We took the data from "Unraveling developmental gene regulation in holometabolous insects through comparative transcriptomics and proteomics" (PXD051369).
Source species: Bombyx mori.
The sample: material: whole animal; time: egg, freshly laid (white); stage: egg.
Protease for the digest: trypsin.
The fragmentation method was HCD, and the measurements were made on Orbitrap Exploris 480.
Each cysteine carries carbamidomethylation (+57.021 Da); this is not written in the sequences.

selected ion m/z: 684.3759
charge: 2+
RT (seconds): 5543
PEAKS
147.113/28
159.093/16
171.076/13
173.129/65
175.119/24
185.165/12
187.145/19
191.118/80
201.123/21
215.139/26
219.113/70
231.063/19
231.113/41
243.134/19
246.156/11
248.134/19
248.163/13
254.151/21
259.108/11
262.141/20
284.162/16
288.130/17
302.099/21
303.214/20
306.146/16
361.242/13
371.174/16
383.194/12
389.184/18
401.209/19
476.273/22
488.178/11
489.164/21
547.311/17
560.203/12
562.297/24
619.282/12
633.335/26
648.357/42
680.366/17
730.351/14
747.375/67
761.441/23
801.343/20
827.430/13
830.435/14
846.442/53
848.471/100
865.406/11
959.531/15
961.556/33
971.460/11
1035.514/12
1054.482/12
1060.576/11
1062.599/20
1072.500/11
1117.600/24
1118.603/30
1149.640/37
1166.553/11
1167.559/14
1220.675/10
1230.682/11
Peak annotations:
848.471 y8
191.118 a2
219.113 b2
648.357 y6
1149.640 y11
961.556 y9
147.113 y1
761.441 y7
476.273 y4
1062.599 y10
389.184 b4-H2O
288.130 b3-H2O
547.311 y5
306.146 b3
248.163 y2
361.242 y3
1220.675 y12
What it could be:
1. FASTLSITADLTK (confidence 99%)
Modifications: none; Formula: C61H102N14O21; Calculated monoisotopic mass: 1366.7344 Da; Explained intensity: 37%; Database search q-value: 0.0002; Organism: Bombyx mori; Measured neutral mass: 1366.737 Da
Likely interfering peptide: QFNDALELGTIVNASGDRK (3+, m/z 683.35): y2 303.214, y5 562.297, y6 633.335, y7 747.375, y8 846.442, y9 959.531, y10 1060.576, y11 1117.600, y12 1230.682